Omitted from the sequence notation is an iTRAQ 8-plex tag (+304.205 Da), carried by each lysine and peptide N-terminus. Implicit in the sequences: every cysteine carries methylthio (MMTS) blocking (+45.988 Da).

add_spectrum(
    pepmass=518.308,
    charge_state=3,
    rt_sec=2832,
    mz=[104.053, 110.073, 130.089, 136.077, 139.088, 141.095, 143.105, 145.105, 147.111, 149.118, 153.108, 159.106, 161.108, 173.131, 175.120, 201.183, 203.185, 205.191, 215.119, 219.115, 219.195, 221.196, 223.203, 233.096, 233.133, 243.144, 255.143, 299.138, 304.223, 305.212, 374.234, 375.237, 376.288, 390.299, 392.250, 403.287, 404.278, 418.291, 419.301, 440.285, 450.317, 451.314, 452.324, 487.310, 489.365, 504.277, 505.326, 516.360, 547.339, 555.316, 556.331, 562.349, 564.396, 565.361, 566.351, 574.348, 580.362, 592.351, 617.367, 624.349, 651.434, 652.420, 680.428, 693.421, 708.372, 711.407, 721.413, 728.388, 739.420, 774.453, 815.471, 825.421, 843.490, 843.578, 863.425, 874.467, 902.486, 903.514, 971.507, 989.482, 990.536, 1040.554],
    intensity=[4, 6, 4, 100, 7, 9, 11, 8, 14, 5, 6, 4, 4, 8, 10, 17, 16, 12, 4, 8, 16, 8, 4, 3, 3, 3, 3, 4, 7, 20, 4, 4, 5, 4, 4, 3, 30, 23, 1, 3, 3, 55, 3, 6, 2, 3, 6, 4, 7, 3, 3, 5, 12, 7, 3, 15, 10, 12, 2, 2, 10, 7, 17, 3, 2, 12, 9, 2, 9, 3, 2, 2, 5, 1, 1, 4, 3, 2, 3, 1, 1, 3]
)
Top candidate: LSSFYSLK
Assignment confidence: 0.99
Calculated monoisotopic mass: 1551.9122 Da | Intensity explained: 42% | Cleavages seen: 7 of 7 | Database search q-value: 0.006 | Organism: Homo sapiens | Neutral mass: 1551.902 Da
Fragment ions:
- immonium Y, 136.08
- whole tag, 305.21
- a1, 390.30
- b1, 418.29
- y1, 451.31
- b2-H2O, 487.31
- b2, 505.33
- y2, 564.40
- b3-H2O, 574.35
- b3, 592.35
- y3, 651.43
- b4-H2O, 721.41
- b4, 739.42
- b5, 902.49
- b6-H2O, 971.51

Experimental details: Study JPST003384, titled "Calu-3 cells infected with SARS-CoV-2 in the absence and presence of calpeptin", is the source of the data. Organism of origin: Homo sapiens. Conditions of this sample: strain: Calu-3; material: cells. Digested with trypsin. The mass spectrometer used for acquisition was TripleTOF 5600.